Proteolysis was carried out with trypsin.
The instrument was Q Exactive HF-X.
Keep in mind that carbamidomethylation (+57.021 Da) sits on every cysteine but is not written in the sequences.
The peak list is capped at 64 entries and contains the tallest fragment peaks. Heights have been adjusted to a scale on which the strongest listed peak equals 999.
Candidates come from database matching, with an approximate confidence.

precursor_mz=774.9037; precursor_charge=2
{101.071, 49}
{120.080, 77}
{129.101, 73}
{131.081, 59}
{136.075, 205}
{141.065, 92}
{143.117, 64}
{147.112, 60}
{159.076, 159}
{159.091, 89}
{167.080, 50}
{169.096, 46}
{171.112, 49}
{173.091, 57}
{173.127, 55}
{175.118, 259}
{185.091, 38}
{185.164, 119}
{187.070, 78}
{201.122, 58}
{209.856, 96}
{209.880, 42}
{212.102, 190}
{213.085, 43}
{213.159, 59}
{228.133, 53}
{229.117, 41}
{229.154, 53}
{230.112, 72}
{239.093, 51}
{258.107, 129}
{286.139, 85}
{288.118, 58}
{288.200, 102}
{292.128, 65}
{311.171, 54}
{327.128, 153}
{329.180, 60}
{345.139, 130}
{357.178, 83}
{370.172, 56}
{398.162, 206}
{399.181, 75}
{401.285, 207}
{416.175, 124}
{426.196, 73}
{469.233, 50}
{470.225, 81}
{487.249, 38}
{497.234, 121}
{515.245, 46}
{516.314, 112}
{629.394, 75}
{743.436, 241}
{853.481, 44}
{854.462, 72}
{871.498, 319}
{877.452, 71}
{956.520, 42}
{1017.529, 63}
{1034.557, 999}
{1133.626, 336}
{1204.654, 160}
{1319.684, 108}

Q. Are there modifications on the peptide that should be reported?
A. No reportable modification.

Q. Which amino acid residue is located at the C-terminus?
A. R, that is, arginine.

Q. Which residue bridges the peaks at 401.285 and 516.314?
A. The gap amounts to 115.029; the matching residue is aspartate (D) at residue mass 115.027.

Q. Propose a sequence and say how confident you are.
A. GTADAVYQNLDIIR
Confidence in the match: near certain
Lower-ranked matches: n/a

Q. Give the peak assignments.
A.
ion	m/z
imm. Q	101.071
a(2)	131.081
imm. Y	136.075
b(2)-H2O	141.065
int AV-CO	143.117
b(2)	159.076
int AV	171.112
int TA	173.091
y(1)	175.118
int AD	187.070
int LD-CO	201.122
b(3)-H2O	212.102
int NL	228.133
int LD	229.117
b(3)	230.112
int ADA	258.107
int DAV	286.139
int TAD	288.118
y(2)	288.200
int YQ	292.128
b(4)-H2O	327.128
b(4)	345.139
b(5)-H2O	398.162
y(3)	401.285
b(5)	416.175
a(6)	487.249
b(6)-H2O	497.234
b(6)	515.245
y(4)	516.314
y(5)	629.394
y(6)	743.436
y(7)-H2O	853.481
y(7)-NH3	854.462
y(7)	871.498
y(8)-NH3	1017.529
y(8)	1034.557
y(9)	1133.626
y(10)	1204.654
y(11)	1319.684

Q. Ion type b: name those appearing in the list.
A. b2, b3, b4, b5 and b6.